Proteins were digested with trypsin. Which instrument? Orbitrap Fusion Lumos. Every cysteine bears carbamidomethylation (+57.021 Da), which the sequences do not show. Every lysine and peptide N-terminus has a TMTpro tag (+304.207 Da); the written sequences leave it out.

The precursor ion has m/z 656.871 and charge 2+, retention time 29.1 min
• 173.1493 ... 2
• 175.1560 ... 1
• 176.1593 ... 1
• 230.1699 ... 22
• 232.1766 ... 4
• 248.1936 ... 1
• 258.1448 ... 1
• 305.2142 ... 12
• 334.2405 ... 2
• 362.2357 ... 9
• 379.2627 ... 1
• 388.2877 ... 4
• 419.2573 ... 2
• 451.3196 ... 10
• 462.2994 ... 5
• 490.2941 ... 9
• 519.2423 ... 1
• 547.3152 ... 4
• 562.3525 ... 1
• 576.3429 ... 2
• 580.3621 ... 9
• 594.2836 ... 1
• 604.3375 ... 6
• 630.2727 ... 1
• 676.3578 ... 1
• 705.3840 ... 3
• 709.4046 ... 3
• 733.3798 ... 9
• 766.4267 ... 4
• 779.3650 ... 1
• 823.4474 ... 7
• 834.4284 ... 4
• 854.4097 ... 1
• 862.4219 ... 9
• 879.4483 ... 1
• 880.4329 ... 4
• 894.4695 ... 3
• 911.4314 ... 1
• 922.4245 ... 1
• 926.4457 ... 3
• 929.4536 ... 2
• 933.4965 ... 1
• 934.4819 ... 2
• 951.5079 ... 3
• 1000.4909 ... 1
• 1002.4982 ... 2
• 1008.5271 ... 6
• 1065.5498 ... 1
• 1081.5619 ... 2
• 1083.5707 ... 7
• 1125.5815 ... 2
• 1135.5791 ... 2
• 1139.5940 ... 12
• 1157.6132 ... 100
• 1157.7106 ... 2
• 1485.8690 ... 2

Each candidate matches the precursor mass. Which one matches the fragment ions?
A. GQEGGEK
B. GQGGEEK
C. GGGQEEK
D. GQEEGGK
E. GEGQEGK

Choice B (GQGGEEK). Totals of matched b and y ions: 9 for A, 12 for B, 10 for C, 6 for D and 5 for E.

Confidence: near certain
Ions assigned:
m/z 305.2142: intact tag
m/z 334.2405: a1
m/z 362.2357: b1
m/z 451.3196: y1
m/z 462.2994: a2
m/z 490.2941: b2
m/z 547.3152: b3
m/z 562.3525: y2-H2O
m/z 576.3429: a4
m/z 580.3621: y2
m/z 604.3375: b4
m/z 705.3840: a5
m/z 709.4046: y3
m/z 733.3798: b5
m/z 766.4267: y4
m/z 823.4474: y5
m/z 834.4284: a6
m/z 862.4219: b6
m/z 933.4965: y6-H2O
m/z 934.4819: y6-NH3
m/z 951.5079: y6